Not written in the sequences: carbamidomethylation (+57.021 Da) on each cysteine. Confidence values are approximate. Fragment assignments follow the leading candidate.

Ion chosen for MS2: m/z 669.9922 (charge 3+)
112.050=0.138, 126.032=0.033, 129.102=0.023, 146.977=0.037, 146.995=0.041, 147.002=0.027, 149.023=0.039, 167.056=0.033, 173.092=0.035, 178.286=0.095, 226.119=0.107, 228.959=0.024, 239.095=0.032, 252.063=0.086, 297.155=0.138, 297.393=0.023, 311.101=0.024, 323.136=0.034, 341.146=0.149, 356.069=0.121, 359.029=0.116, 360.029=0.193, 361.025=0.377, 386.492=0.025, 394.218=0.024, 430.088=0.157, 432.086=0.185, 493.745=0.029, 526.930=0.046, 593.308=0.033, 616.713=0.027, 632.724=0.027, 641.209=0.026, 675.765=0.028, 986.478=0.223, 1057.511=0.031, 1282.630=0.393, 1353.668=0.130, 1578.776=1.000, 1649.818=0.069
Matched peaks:
| m/z | ion |
|---|---|
| 986.478 | y8 |
| 493.745 | y8(2+) |
| 1057.511 | y9 |
| 1282.630 | y11 |
| 1353.668 | y12 |
| 1578.776 | y14 |
| 1649.818 | y15 |
| 341.146 | b4-H2O |
| 173.092 | a2 |
| 226.119 | PQ internal |
| 297.155 | APQ internal |
| 593.308 | PQAPQA internal |
Putative peptide: EASAAPQAPQAPAQSYQHR
Assignment confidence: fairly high
Mods: none | Intensity explained: 53% | Backbone bonds with an ion: 6 of 18 | Protein's organism: Exaiptasia diaphana | Observed mass: 2006.955 Da | Order taken from the database: E1-A4, P6-Q7, P9-Q10, P12-R19

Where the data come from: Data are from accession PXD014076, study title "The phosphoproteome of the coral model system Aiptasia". The sample analysed here came from Exaiptasia diaphana. Sample conditions: material: whole anemones; extract: TiO2 phosphopeptide enrichment after high pH fractionation. Peptides were produced with trypsin as the protease. Multiply charged fragments may be listed at their singly charged m/z, since the data were charge-deconvoluted.